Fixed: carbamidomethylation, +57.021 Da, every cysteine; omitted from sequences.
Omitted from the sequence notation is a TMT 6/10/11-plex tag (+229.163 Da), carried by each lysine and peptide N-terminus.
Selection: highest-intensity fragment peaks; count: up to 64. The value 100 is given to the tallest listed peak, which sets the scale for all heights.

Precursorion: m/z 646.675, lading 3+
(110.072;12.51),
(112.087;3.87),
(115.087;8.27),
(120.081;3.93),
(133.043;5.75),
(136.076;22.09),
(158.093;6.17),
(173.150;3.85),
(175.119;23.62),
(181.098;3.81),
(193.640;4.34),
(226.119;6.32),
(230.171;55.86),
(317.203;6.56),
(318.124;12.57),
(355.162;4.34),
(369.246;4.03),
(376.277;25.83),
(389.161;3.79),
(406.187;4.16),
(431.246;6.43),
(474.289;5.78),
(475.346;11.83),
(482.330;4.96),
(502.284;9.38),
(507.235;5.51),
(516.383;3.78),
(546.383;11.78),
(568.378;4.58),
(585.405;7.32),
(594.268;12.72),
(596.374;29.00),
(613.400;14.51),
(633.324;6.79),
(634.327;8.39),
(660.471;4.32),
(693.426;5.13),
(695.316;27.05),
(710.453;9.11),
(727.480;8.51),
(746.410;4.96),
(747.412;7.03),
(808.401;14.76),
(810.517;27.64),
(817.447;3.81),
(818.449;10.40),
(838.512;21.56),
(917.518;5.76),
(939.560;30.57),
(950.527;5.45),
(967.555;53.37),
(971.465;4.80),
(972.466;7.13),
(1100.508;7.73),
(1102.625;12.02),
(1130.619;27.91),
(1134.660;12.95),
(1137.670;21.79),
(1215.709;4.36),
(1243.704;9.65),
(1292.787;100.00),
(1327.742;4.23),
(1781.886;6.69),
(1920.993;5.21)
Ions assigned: y1 at 175.119; y3 at 406.187; y4 at 507.235; y5 at 594.268; y6 at 695.316; y7 at 808.401; y8 at 971.465; y9 at 1100.508; b1++ at 193.640; b3 at 613.400; b4 at 710.453; b5 at 838.512; b6 at 967.555; b7 at 1130.619; b8 at 1243.704; y1-NH3 at 158.093; y2-NH3 at 318.124; y3-NH3 at 389.161; b2-NH3 at 482.330; b3-NH3 at 596.374; b4-NH3 at 693.426; b6-NH3 at 950.527; a3 at 585.405; a5 at 810.517; a6 at 939.560; a7 at 1102.625; a8 at 1215.709; PQ internal at 226.119; PQE internal at 355.162; imm. R-NH3 at 112.087; imm. C(cam) at 133.043; imm. Y at 136.076; whole tag at 230.171
Candidate peptides:
1) RLNPQEYLTSTACR - confident, 99%
Mods: only the fixed ones
Theoretical neutral mass: 1936.9992 Da
Explained intensity: 59%
Backbone bonds with an ion: 11 of 13
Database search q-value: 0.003
Neutral mass: 1937.003 Da

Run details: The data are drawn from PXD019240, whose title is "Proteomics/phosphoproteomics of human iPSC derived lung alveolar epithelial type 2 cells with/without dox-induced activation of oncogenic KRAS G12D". Sample from Homo sapiens. The digest was prepared with trypsin. MS used: Q Exactive HF-X. The peak lists were processed by MaxQuant, which moves fragments of known charge to their 1+ m/z.